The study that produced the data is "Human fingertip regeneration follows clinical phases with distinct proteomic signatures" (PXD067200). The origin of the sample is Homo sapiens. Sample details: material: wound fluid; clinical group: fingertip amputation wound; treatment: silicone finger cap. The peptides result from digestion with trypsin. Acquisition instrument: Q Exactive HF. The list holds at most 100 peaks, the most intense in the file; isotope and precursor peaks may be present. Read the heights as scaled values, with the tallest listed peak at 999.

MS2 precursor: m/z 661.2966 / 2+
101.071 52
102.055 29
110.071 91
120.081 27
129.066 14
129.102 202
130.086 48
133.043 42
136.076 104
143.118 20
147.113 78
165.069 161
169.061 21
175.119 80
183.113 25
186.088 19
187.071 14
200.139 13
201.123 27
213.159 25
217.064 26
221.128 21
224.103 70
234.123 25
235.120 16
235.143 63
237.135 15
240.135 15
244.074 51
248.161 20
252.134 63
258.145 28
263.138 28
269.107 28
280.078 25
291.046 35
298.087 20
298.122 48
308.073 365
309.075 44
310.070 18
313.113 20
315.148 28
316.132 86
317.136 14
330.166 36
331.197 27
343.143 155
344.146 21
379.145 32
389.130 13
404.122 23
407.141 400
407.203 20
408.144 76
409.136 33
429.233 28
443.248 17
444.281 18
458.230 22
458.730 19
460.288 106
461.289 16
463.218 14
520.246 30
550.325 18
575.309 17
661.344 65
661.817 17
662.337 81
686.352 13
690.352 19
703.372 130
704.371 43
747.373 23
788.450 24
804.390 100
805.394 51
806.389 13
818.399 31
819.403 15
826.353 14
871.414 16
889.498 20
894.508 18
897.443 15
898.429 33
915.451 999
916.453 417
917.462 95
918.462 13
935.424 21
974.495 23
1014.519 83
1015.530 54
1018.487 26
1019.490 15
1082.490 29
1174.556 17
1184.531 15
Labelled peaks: 175.119 = y1; 460.288 = y4; 575.309 = y5; 703.372 = y6; 818.399 = y7; 915.451 = y8; 458.230 = y8^2; 1014.519 = y9; 1174.556 = y10; 308.073 = b2; 407.141 = b3; 686.352 = y6-NH3; 897.443 = y8-H2O; 898.429 = y8-NH3; 244.074 = b2-CH4SO; 343.143 = b3-CH4SO; 389.130 = b3-H2O; 280.078 = a2; 379.145 = a3; 101.071 = imm Q; 133.043 = imm C(cam); 309.075 = b2+i; 344.146 = b3-CH4SO+i; 408.144 = b3+i; 458.730 = y8^2+i; 461.289 = y4+i; 704.371 = y6+i; 819.403 = y7+i; 916.453 = y8+i; 917.462 = y8+2i; 918.462 = y8+3i; 1015.530 = y9+i
Peptide: M[Oxidation]C[Carbamidomethyl]VPDQDTAIR
Confidence: high, 99%
Monoisotopic mass: 1320.5802 Da
Error: -1.2 ppm
Bonds covered: 8 of 10
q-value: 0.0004
Precursor neutral mass: 1320.579 Da
Cleavage: one end was not made by the enzyme
Order not fixed by the main ion series: T8-I10